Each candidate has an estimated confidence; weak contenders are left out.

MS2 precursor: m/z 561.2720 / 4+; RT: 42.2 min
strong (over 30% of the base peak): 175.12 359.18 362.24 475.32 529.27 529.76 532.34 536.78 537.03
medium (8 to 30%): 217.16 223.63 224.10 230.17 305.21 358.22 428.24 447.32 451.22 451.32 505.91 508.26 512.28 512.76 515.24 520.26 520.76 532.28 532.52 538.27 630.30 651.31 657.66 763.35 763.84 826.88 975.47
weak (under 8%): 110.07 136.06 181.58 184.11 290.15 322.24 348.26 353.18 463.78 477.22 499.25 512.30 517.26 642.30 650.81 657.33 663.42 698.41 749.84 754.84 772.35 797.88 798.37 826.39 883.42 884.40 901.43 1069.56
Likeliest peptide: (+304.21)-GLGPS(+79.97)QQDPNRFDRDR
Posterior probability: 99%
PTMs: a TMTpro tag on the N-terminus and phosphorylation on S5
Formula: C84[13C]7H146N29[15N]2O33P
Calculated mass: 2241.0612 Da
Precursor error: -1.0 ppm
Matched intensity: 62%
Bond coverage: 7 of 15
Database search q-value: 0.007
Source protein: Transient receptor potential cation channel subfamily V member 2 (Trpv2, Q9WTR1)
Residues: 59-74
Organism: Mus musculus
Precursor neutral mass: 2241.059 Da
Assigned peaks: 175.12 = y1; 223.63 = y3^2+; 290.15 = y2; 305.21 = intact tag; 359.18 = y8^3+; 362.24 = b1; 428.24 = y3-H2O; 447.32 = a2; 475.32 = b2; 529.27 = y8-H2O^2+; 529.76 = y8-NH3^2+; 532.34 = b3; 536.78 = prec-H3PO4^4+; 537.03 = prec-H3PO4^4+ 13C; 538.27 = y8^2+; 630.30 = internal-PNRFD; 650.81 = y10-H2O^2+; 651.31 = y10-NH3^2+; 698.41 = b5-H3PO4; 1069.56 = b8-H3PO4

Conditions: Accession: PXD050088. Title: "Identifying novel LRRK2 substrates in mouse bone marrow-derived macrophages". The material is from Mus musculus. Conditions of this sample: material: bone marrow-derived macrophages. The enzyme used for digestion was trypsin. The instrument in this experiment was Orbitrap Eclipse; ions were fragmented by HCD.